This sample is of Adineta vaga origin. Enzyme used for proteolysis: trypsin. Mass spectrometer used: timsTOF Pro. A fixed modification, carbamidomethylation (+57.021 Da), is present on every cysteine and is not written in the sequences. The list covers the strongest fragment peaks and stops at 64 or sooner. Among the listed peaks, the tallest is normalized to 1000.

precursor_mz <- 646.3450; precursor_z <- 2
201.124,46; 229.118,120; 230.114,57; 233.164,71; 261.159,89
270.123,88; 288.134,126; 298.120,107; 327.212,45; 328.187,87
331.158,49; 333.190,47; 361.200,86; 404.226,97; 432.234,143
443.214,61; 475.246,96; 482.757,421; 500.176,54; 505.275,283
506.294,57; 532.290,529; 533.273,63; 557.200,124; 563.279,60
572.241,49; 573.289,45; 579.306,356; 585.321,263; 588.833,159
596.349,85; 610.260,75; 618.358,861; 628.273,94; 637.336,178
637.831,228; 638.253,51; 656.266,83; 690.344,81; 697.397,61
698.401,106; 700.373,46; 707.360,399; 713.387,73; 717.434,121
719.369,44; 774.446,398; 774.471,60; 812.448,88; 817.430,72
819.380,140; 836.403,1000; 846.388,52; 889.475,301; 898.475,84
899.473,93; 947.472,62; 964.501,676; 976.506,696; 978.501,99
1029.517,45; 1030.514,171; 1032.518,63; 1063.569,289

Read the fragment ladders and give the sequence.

Precursor record: m/z 646.3450 | charge 2+ | neutral mass 1290.675 Da.

y-ion series, C-terminus onward, starting at 19.018 (water plus a proton):
y2 361.200: +342.182 = a gap that fits R + W (order open)
y3 432.234: +71.034 = A
y4 579.306: +147.072 = F
y5 707.360: +128.054 = Q
y6 836.403: +129.043 = E
y7 964.501: +128.098 = K
y8 1063.569: +99.068 = V
Whole peptide (MH+) minus the last y ion: 228.11 = a gap that fits D + L/I, or E + V (order open)

With a proton (1.007) as the starting point, the b ladder from the N-terminus reads:
b2 229.118: +228.111 = a gap that fits D + L/I, or E + V, or M + P (order open)
b3 328.187: +99.069 = V
b5 585.321: +257.134 = a gap that fits A + W, or E + K, or R + T (order open)
b6 713.387: +128.066 = Q

Sequence with mass gaps: <228.111>VKEQFA<342.182>.

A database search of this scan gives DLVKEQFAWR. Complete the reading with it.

228.111 Da is DL, whose residues add up to 228.111.
342.182 Da is WR, whose residues add up to 342.180.
Peptide mass: 1290.672 Da (calculated).

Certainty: confident, 99%
Peak labels: y6 = 836.403, y7 = 964.501, y8^2+ = 532.290, y7^2+ = 482.757, y5 = 707.360, y4 = 579.306, y8 = 1063.569, b5 = 585.321, precursor-NH3^2+ = 637.831, precursor-H2O^2+ = 637.336, y9^2+ = 588.833, y3 = 432.234, y6-NH3 = 819.380, b2 = 229.118, b3 = 328.187, y2 = 361.200, y5-NH3 = 690.344, b6 = 713.387, int. KEQF = 533.273, y7-NH3 = 947.472, a2 = 201.124